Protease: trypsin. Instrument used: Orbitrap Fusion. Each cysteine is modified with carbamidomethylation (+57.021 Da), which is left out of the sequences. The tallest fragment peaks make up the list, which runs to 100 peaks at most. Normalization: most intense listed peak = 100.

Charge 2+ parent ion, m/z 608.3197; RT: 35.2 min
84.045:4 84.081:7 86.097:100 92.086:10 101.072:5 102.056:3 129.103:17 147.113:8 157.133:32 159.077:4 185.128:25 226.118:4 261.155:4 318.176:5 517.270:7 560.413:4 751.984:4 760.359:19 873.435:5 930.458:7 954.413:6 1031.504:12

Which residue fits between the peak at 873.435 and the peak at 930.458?
The gap comes to 57.023. The residue that fits is glycine (G), residue mass 57.021.

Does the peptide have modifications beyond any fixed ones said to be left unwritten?
No.

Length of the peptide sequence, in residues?
12 residues.

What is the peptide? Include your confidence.
IATGLNEAQGNK, 0.99

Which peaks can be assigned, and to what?
84.045 -> imm(E-H2O); 84.081 -> imm(K-NH3); 86.097 -> imm(L/I); 101.072 -> imm(Q); 102.056 -> imm(E); 129.103 -> y1-H2O; 147.113 -> y1; 157.133 -> a2; 159.077 -> int TG; 185.128 -> b2; 261.155 -> y2; 318.176 -> y3; 517.270 -> y5; 760.359 -> y7; 873.435 -> y8; 930.458 -> y9; 1031.504 -> y10

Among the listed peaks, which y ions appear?
y1, y2, y3, y5, y7, y8, y9 and y10.

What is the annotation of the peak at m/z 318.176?
m/z 318.176 is labelled y3, which refers to the last 3 residues (GNK), charge 1+.

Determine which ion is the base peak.
The annotation at m/z 86.097 is imm(L/I), which stands for the immonium ion of leucine or isoleucine.